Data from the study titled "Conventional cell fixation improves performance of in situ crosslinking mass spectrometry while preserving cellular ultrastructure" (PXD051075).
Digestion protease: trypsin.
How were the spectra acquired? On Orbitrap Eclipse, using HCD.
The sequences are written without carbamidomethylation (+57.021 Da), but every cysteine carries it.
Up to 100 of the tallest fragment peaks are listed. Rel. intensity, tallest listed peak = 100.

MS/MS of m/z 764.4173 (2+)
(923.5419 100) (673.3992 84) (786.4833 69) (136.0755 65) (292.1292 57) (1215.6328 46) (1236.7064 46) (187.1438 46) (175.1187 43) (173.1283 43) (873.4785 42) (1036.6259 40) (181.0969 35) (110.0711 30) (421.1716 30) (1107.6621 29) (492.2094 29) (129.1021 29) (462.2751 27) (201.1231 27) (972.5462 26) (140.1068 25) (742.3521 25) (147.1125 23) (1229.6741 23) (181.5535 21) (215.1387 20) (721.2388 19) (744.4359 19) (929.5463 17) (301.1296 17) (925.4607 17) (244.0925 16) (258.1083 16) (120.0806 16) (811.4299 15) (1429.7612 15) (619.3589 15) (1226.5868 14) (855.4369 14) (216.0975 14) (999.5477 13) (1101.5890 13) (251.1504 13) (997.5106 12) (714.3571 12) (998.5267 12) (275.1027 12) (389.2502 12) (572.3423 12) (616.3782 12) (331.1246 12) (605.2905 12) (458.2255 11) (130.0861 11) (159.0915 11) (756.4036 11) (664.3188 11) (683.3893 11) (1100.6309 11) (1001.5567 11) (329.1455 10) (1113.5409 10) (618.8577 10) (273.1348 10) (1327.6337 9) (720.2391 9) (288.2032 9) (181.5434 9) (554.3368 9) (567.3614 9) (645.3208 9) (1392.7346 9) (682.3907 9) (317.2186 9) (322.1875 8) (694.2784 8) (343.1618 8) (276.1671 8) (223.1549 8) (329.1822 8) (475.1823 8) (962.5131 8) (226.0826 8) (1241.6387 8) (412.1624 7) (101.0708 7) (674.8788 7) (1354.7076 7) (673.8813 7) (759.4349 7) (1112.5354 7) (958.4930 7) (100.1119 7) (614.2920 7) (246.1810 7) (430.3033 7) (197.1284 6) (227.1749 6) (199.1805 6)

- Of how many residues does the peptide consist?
  13 residues in total.

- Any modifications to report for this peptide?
  Negative.

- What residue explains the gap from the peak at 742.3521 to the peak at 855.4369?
  The separation is 113.0848, consistent with leucine or isoleucine (L/I) at residue mass 113.0841.

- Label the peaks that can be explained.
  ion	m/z
imm. Q	101.0708
imm. H	110.0711
imm. Y	136.0755
y1	175.1187
LL-CO internal	199.1805
SQ internal	216.0975
LH-CO internal	223.1549
LL internal	227.1749
LH internal	251.1504
QE internal	258.1083
b2-NH3	275.1027
y2	288.2032
b2	292.1292
ALH internal	322.1875
QEA internal	329.1455
SQL internal	329.1822
b3	421.1716
y8++	462.2751
b4-NH3	475.1823
b4	492.2094
y10++	554.3368
b5	605.2905
y5	616.3782
y11++	618.8577
y11++ 13C	619.3589
y6	673.3992
y12-H2O++	673.8813
a6	714.3571
b6	742.3521
y7	786.4833
b7	855.4369
y8	923.5419
y9	1036.6259
y10	1107.6621
y11	1236.7064

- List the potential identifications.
  YQEALHLGSQLLR (99%)
Further peaks fit a co-eluting peptide: SLTNDWEDHLAVK [z=2] - y1 147.1125, b2 201.1231, y2 246.1810, y3 317.2186, y4 430.3033, y5 567.3614, y6 682.3907, y7 811.4299, y8 997.5106, y9 1112.5354, y10 1226.5868, y11 1327.6337